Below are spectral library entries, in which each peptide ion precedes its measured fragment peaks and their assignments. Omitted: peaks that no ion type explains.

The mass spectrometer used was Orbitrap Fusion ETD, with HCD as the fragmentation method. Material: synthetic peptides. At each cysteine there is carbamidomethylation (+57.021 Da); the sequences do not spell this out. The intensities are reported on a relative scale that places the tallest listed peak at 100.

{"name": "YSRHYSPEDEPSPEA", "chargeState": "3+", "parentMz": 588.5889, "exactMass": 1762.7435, "peak_list": {"136.076": [9, "imm(Y)"],"157.097": [9, "internal SP-CO"],"167.081": [8, "internal SP-H2O"],"185.092": [13, "internal SP"],"199.107": [25, "internal PE-CO"],"201.087": [15, "y2-H2O"],"227.102": [66, "internal PE"],"296.124": [3, "internal SPE-H2O"],"298.140": [16, "y3-H2O"],"314.134": [3, "internal SPE"],"316.150": [74, "y3"],"342.128": [13, "internal PED"],"397.682": [8, "b6^2"],"407.202": [4, "b3"],"411.191": [6, "internal EPSP"],"429.158": [3, "internal SPED"],"471.173": [11, "internal PEDE"],"510.727": [3, "b8^2"],"544.263": [10, "b4"],"559.235": [3, "b9-H2O^2"],"568.242": [61, "b9^2"],"623.759": [9, "b10-H2O^2"],"624.261": [12, "b10-H2O^2 isotope"],"632.764": [100, "b10^2"],"655.255": [8, "internal PEDEPS"],"672.282": [3, "b11-H2O^2"],"681.291": [24, "b11^2"],"707.321": [25, "b5"],"715.802": [67, "b12-H2O^2"],"724.806": [52, "b12^2"],"776.345": [9, "b6-H2O"],"794.356": [38, "b6"],"837.855": [8, "b14^2"],"1020.452": [8, "b8"],"1264.524": [27, "b10"]}}
Conf.: very strong, 99%

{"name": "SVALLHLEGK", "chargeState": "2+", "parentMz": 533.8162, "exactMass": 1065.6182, "peak_list": {"102.055": [4, "imm(E)"],"110.071": [25, "imm(H)"],"129.102": [21, "y1-H2O"],"130.086": [11, "y1-NH3"],"143.117": [8, "internal VA-CO"],"147.113": [20, "y1"],"157.133": [5, "internal AL-CO"],"159.113": [99, "a2"],"171.113": [7, "internal VA"],"185.128": [9, "internal AL"],"186.123": [4, "y2-H2O"],"187.108": [50, "b2"],"204.134": [21, "y2"],"240.133": [4, "b3-H2O"],"251.150": [9, "internal LH"],"258.145": [45, "b3"],"315.170": [4, "y3-H2O"],"333.179": [5, "y3"],"343.235": [3, "a4"],"371.228": [5, "b4"],"405.249": [4, "y7^2"],"435.271": [4, "internal ALLH"],"440.766": [54, "y8^2"],"446.259": [14, "y4"],"484.313": [3, "b5"],"490.297": [3, "y9^2"],"583.319": [40, "y5"],"696.406": [41, "y6"],"809.486": [27, "y7"],"862.506": [4, "y8-H2O"],"863.502": [17, "b8"],"880.524": [100, "y8"]}}
Conf.: very strong, 99%

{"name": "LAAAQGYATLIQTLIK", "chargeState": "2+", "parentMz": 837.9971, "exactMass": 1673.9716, "peak_list": {"101.071": [8, "imm(Q)"],"115.086": [6, "internal AA-CO"],"129.102": [23, "y1-H2O"],"130.086": [8, "y1-NH3"],"136.076": [26, "imm(Y)"],"143.081": [8, "internal AA"],"147.113": [27, "y1"],"157.133": [11, "a2"],"185.128": [69, "b2"],"199.180": [13, "internal LI-CO"],"200.103": [7, "internal AQ"],"214.120": [7, "internal AAA"],"215.139": [6, "internal TL"],"227.175": [13, "internal LI"],"235.106": [9, "internal YA"],"256.165": [100, "b3"],"271.139": [11, "internal AAQ"],"299.208": [13, "a4"],"327.203": [36, "b4"],"342.173": [9, "internal AAAQ"],"455.257": [8, "b5"],"474.329": [12, "y4"],"602.388": [25, "y5"],"715.472": [30, "y6"],"828.556": [20, "y7"],"929.598": [34, "y8"],"1000.638": [67, "y9"],"1163.691": [25, "y10"],"1164.714": [21, "y10 isotope"],"1220.730": [88, "y11"],"1348.774": [24, "y12"]}}
Conf.: very strong, 99%